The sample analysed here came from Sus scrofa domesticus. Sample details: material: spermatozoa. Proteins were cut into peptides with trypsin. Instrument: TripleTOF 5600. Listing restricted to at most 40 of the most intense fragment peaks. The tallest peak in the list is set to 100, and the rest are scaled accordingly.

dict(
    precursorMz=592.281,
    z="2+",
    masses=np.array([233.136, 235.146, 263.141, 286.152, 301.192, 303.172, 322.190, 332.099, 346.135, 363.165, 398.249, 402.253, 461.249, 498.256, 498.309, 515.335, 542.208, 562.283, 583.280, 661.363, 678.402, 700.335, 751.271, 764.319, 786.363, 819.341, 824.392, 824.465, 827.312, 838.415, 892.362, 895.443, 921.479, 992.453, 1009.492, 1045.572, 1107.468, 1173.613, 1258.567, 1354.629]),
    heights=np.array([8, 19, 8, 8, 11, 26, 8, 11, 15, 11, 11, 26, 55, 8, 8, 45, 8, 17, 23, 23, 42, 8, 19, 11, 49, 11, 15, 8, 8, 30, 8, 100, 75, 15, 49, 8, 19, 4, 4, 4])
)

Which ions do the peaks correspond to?
303.172: y2 +QR | 402.253: y3 +V | 515.335: y4 +L | 678.402: y5 +Y | 838.415: y6 +C[Carbamidomethyl] | 895.443: y7 +G | 1009.492: y8 +N | 346.135: b4 | 286.152: y2-NH3 | 498.309: y4-NH3 | 661.363: y5-NH3 | 992.453: y8-NH3 | 583.280: precursor-H2O^2+

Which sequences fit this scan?
1. SSNGC[Carbamidomethyl]YLVQR	99%

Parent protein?
Fascin (FSCN3, Q2I373), residues 312 to 321 (shared; other genes: 1).

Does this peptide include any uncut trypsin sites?
No, none.